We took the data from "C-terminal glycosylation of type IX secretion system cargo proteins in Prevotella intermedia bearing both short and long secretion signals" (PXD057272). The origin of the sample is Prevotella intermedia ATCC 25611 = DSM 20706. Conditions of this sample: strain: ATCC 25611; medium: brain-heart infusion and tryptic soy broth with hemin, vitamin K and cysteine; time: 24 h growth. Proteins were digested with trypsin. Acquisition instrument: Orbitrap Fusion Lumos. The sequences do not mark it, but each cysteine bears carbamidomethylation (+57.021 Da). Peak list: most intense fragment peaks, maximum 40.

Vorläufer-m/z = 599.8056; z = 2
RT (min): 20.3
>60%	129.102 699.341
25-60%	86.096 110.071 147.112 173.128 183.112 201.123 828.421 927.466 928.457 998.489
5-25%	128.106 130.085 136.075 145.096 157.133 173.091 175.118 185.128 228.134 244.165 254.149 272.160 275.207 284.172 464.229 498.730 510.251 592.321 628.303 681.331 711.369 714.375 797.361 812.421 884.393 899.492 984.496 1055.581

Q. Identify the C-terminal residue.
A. K, that is, lysine.

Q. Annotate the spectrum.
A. 86.10 is immonium L/I; 110.07 is immonium H; 129.10 is y1-H2O; 130.09 is y1-NH3; 145.10 is TA-CO internal; 147.11 is y1; 157.13 is IA-CO internal; 173.09 is TA internal; 173.13 is a2; 183.11 is b2-H2O; 185.13 is IA internal; 201.12 is b2; 244.17 is a3; 254.15 is b3-H2O; 272.16 is b3; 284.17 is y2; 464.23 is y8^2; 628.30 is y5; 681.33 is y6-H2O; 699.34 is y6; 797.36 is b8-NH3; 812.42 is y7; 998.49 is y9

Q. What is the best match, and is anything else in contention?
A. VTADIAENTHK
Probability correct: 0.99
Other possibilities: none found

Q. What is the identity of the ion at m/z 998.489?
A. The peak at m/z 998.489 is assigned to y9, which represents the last 9 residues (ADIAENTHK), charge 1+.

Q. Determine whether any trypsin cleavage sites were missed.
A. No missed cleavages.

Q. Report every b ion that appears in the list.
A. b2 and b3.